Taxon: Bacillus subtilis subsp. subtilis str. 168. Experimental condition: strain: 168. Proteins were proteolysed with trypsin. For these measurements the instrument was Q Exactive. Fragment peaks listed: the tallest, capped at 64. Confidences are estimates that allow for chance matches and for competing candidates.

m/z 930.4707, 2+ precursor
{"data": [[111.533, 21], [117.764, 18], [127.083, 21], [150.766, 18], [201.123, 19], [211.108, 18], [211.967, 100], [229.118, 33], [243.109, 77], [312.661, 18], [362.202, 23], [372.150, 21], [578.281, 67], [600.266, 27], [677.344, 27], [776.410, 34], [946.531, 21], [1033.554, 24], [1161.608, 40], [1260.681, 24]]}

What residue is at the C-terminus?
Lysine [K].

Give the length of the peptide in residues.
It contains 17 residues.

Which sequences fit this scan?
EVNQEVQSGLVVTDNTK [99%]

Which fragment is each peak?
362.20,y3
578.28,y5
677.34,y6
776.41,y7
946.53,y9
1033.55,y10
1161.61,y11
1260.68,y12
229.12,b2
600.27,b5
211.11,b2-H2O
201.12,a2
243.11,int(NQ)
372.15,int(NQE)

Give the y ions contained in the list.
y3, y5, y6, y7, y9, y10, y11 and y12.